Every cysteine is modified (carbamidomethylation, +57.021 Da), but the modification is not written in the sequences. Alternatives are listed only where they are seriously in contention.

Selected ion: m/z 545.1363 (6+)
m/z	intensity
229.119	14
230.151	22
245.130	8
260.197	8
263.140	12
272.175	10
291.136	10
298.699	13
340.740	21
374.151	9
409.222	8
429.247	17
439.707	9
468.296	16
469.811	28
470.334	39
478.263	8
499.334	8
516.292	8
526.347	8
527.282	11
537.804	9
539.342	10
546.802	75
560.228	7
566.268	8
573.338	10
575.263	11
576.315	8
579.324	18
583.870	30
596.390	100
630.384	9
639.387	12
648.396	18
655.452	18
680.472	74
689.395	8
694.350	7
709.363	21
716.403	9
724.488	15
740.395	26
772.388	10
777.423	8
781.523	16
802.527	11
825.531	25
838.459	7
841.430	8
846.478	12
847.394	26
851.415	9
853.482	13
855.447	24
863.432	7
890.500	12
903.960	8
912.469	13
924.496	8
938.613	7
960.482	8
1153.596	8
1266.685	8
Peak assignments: 499.334 [y4], 596.390 [y5 +P], 298.699 [y5++], 724.488 [y6 +K], 825.531 [y7 +T], 938.613 [y8 +I], 469.811 [y8++], 526.347 [y9++ +I], 583.870 [y10++ +D], 648.396 [y11++ +E], 777.423 [b7], 924.496 [b8 +F], 1153.596 [b10 +QT], 1266.685 [b11 +L], 855.447 [b15++], 912.469 [b16++ +N], 639.387 [y11-H2O++], 903.960 [b16-NH3++]
Matches:
  IGILHENFQTLKAEDNFEDIITKPPVRK | 99%
Molecular formula: C148H237N39O44; Theoretical neutral mass: 3264.7507 Da; Bonds covered: 14 of 27; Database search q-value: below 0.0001; Protein match: Cytoplasmic dynein 1 light intermediate chain 1 (DYNC1LI1, Q9Y6G9); Taxon: Homo sapiens; Observed mass: 3264.774 Da; Residues the ladder does not order: I1-N7, Q9-T10, K12-D15, P25-K28

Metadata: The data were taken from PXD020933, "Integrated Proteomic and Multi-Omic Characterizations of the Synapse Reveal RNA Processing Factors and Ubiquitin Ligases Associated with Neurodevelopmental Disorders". Organisms in this study: Homo sapiens and Mus musculus. Experimental condition: strain: hiPSC-derived induced neurons; material: induced neurons; time: 3 weeks; extract: postsynaptic density fraction. Protease for the digest: trypsin. Peptides were fragmented with HCD and the spectra were recorded on Q Exactive.